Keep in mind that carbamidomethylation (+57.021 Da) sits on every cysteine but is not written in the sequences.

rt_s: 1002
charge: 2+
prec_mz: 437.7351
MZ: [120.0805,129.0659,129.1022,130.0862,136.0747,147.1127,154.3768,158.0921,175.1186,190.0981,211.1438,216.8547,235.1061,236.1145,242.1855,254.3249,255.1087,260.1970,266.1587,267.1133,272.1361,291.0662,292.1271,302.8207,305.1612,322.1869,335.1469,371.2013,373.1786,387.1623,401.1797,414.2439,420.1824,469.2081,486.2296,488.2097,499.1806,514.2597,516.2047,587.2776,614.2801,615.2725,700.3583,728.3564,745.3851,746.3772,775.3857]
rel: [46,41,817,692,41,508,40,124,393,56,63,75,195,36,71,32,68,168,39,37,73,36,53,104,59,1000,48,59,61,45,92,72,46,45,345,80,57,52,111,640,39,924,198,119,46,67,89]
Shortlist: {"VDRDELK": "98%"}
Formula: C36H63N11O14 | Monoisotopic mass: 873.4556 Da | Error: +0.1 ppm | Explained intensity: 63% | Bonds covered: 4 of 6 | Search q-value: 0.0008 | From protein: PTS system glucose-specific EIICB component (ptsG, B4F2E0) | Protein positions: 435-441 | Taxon: Proteus mirabilis | Precursor neutral mass: 873.456 Da | Order not fixed by the main ion series: V1-R3
Interpreted peaks: 129.1022 y1-H2O+; 130.0862 y1-NH3+; 147.1127 y1+; 235.1061 b4-NH3++; 242.1855 y2-H2O+; 260.1970 y2+; 371.2013 b3+; 387.1623 int(DRD); 401.1797 int(RDE); 469.2081 b4-NH3+; 486.2296 b4+; 514.2597 int(RDEL); 516.2047 int(DRDE); 587.2776 a5+; 615.2725 b5+; 700.3583 a6+; 728.3564 b6+

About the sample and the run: Species listed for the study: Candida albicans and Proteus mirabilis HI4320. Experimental condition: strain: HI4320; medium: KBM cell culture medium; treatment: none (unconditioned medium); time: 5 h. Enzyme: trypsin. What were the spectra measured on? Q Exactive HF.